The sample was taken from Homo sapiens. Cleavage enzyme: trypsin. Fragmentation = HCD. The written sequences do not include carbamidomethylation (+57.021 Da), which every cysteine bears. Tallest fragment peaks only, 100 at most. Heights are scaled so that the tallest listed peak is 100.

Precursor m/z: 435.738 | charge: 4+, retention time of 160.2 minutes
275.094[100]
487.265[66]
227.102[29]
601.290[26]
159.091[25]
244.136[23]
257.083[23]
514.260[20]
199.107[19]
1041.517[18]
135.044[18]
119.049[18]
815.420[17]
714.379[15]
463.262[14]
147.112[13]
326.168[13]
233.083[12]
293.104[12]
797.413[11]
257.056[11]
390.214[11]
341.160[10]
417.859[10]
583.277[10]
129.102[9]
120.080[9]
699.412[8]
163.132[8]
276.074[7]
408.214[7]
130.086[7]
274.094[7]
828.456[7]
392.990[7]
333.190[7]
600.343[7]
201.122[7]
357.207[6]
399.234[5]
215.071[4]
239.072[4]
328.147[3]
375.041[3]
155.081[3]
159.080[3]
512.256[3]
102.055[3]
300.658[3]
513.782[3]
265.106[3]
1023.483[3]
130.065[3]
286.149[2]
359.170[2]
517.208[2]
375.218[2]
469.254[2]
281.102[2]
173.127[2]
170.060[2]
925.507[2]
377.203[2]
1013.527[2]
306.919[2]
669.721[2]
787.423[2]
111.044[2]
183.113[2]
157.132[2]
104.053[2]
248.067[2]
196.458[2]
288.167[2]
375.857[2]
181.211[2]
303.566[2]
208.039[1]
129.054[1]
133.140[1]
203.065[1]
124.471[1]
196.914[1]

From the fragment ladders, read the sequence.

The precursor at m/z 435.738 with charge 4+ has a neutral mass of 1738.923 Da.

Start at 19.018 (water plus a proton) and follow the y series from the C-terminus:
y1 147.112: +128.094 = K
y2 333.190: +186.078 = W
y3 390.214: +57.024 = G
y4 487.265: +97.051 = P
y5 600.343: +113.078 = L/I
y6 699.412: +99.069 = V
y7 828.456: +129.044 = E
y8 925.507: +97.051 = P
What is left from the last y ion to MH+: 814.42 = a stretch that the mass alone does not identify

b series from the N-terminal end, starting value H+ (1.007):
b2 286.149: +285.142 = a mass that would fit E + R, or V + W
b3 399.234: +113.085 = L/I
b4 514.260: +115.026 = D
b5 601.290: +87.030 = S
b6 714.379: +113.089 = L/I
b7 815.420: +101.041 = T
b9 1041.517: +226.097 = a mass that would fit E + P

Putting the steps together: [285.142 Da]LDSLTPEVLPGWK. This is not a full sequence. Leu and Ile weigh the same, so both are written L.

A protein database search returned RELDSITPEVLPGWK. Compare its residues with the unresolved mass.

RE weighs 285.144, for the gap of 285.142.
The peptide's calculated mass is 1738.925 Da.

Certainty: 99%
What each peak is:
- 102.055: imm(E)
- 129.102: y1-H2O
- 130.086: y1-NH3
- 147.112: y1
- 155.081: internal PG
- 159.091: imm(W)
- 173.127: internal SI-CO
- 183.113: internal SI-H2O
- 199.107: internal TP
- 201.122: internal SI
- 203.065: internal DS
- 227.102: internal PE
- 244.136: y4^2+
- 286.149: b2
- 326.168: internal PEV
- 328.147: internal TPE
- 333.190: y2
- 341.160: internal PGW
- 390.214: y3
- 399.234: b3
- 408.214: b7^2+
- 463.262: y8^2+
- 469.254: y4-H2O
- 487.265: y4
- 512.256: b9-H2O^2+
- 513.782: y9^2+
- 514.260: b4
- 583.277: b5-H2O
- 600.343: y5
- 601.290: b5
- 699.412: y6
- 714.379: b6
- 787.423: a7
- 797.413: b14^2+
- 815.420: b7
- 828.456: y7
- 925.507: y8
- 1013.527: a9
- 1041.517: b9